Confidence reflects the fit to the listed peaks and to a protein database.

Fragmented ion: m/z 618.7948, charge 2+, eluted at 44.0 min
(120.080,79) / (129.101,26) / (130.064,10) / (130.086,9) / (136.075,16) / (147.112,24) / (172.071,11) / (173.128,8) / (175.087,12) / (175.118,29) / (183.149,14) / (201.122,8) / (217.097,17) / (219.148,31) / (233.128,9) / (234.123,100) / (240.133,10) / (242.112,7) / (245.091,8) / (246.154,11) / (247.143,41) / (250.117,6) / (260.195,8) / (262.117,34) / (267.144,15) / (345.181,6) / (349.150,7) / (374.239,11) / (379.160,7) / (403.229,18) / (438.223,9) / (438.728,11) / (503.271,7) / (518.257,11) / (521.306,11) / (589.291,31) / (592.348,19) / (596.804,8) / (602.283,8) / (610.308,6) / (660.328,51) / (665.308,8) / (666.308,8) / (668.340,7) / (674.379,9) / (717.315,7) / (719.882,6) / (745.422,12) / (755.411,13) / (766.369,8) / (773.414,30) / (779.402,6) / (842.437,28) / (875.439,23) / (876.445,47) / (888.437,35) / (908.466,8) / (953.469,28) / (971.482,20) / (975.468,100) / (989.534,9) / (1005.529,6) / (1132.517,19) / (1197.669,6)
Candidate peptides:
1) NFSDLAADLDR | 99%
Modified residues: none
Error: -2.6 ppm
Cleavages seen: 8 of 10
Neutral mass: 1235.575 Da
Order not shown by the fragments: N1-F2, L9-D10
Assignments:
120.080: imm(F)
175.118: y1
234.123: a2
245.091: b2-NH3
262.117: b2
349.150: b3
403.229: y3
518.257: y4
589.291: y5
660.328: y6
773.414: y7
888.437: y8
975.468: y9

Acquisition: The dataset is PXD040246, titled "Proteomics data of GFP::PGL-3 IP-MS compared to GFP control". Biological source: Caenorhabditis elegans. The sample: material: embryos; treatment: heat stress (26 °C); extract: GFP-Trap immunoprecipitation. The enzyme used for digestion was trypsin. MS instrument: Orbitrap Exploris 480 | fragmentation: HCD.